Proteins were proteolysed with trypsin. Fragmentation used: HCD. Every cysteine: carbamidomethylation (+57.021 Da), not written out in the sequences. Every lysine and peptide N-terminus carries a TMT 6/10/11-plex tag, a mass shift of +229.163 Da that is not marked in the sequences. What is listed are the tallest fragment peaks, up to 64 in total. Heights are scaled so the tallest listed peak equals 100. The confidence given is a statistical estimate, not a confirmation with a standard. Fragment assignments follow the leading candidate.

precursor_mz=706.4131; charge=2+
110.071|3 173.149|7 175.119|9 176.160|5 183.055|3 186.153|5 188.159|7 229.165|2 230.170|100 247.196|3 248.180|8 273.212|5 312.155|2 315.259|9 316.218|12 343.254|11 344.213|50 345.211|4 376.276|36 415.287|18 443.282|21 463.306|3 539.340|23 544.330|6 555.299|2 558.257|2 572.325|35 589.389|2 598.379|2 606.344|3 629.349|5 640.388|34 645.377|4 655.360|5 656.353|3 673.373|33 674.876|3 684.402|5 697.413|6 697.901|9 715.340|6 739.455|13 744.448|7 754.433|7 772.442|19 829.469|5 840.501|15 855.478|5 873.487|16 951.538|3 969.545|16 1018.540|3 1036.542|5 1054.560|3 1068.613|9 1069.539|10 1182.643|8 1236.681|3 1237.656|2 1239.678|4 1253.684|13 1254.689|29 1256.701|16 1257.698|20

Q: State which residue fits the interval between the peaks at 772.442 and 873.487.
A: That is a gap of 101.045, so it matches threonine (T) (residue mass 101.048).

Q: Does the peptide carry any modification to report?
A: The answer is no.

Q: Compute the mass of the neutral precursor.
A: 1410.812 Da, calculated as (m/z − 1.00728) × 2.

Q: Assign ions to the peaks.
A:
* 376.28 = y1
* 539.34 = y2
* 640.39 = y3
* 739.46 = y4
* 840.50 = y5
* 969.55 = y6
* 1068.61 = y7
* 344.21 = b1
* 443.28 = b2
* 572.33 = b3
* 673.37 = b4
* 772.44 = b5
* 873.49 = b6
* 951.54 = y6-H2O
* 555.30 = b3-NH3
* 655.36 = b4-H2O
* 754.43 = b5-H2O
* 855.48 = b6-H2O
* 1018.54 = b7-H2O
* 316.22 = a1
* 415.29 = a2
* 544.33 = a3
* 645.38 = a4
* 744.45 = a5
* 697.41 = p-H2O++
* 697.90 = p-NH3++
* 230.17 = whole tag

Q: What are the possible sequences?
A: NVETVTYK
Assignment confidence: very strong

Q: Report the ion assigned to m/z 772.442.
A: m/z 772.442 = b5; the first 5 residues (NVETV), charge 1+.

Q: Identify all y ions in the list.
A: y1, y2, y3, y4, y5, y6 and y7.